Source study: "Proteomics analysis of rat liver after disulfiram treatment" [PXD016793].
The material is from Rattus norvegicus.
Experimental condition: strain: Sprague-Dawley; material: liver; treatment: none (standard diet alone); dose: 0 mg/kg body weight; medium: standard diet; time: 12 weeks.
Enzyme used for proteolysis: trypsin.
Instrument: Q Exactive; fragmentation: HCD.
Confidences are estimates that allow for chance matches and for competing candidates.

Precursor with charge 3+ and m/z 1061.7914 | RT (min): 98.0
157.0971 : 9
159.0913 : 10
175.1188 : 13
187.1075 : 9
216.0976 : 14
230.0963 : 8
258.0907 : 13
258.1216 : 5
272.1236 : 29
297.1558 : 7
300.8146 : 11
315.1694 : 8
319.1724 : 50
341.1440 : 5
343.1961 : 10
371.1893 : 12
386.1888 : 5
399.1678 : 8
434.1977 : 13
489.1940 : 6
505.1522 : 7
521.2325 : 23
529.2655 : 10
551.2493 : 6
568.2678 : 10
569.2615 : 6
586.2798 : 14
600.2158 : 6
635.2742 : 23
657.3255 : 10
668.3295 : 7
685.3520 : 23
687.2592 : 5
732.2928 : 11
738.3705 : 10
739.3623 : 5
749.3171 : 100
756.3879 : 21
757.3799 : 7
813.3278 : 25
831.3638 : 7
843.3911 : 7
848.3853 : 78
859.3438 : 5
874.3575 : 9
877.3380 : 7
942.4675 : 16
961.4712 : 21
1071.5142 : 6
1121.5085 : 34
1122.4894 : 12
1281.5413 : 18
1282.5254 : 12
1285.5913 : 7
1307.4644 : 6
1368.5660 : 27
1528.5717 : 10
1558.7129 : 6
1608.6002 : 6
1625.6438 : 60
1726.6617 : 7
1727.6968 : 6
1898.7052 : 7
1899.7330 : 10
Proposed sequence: GVDVSQVAWQSQGDTPC[+57.0215]SC[+57.0215]C[+57.0215]IVNNSN[+0.9840]GSR, almost certain, 99%
Modified residues: carbamidomethylation on C17, carbamidomethylation on C19, carbamidomethylation on C20 and deamidation on N26
Calculated monoisotopic mass: 3182.3452 Da
Bonds covered: 19 of 28
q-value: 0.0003
Protein: Ketohexokinase (Khk, Q02974)
Taxon: Rattus norvegicus
Order taken from the database: G1-V2, S5-Q6, Q10-T15, P16-C17, G27-S28
Fragment matches: 749.3171 y7, 848.3853 y8, 1625.6438 y14, 319.1724 y3, 1121.5085 y10, 272.1236 b3, 1368.5660 y12, 813.3278 y14++, 635.2742 y6, 685.3520 b7, 521.2325 y5, 961.4712 y9, 756.3879 b8, 1281.5413 y11, 942.4675 b9, 586.2798 b6, 216.0976 SQ internal, 175.1188 y1, 258.0907 PC[+57.0215] internal, 434.1977 y4, 371.1893 b4, 732.2928 y7-NH3, 738.3705 b8-H2O, 343.1961 a4, 568.2678 b6-H2O, 159.0913 imm(W), 157.0971 b2, 187.1075 VS internal, 230.0963 PC[+57.0215]-CO internal, 668.3295 b7-NH3, 505.1522 PC[+57.0215]SC[+57.0215] internal, 831.3638 y8-NH3, 569.2615 b6-NH3, 1558.7129 b15, 739.3623 b8-NH3, 258.1216 AW internal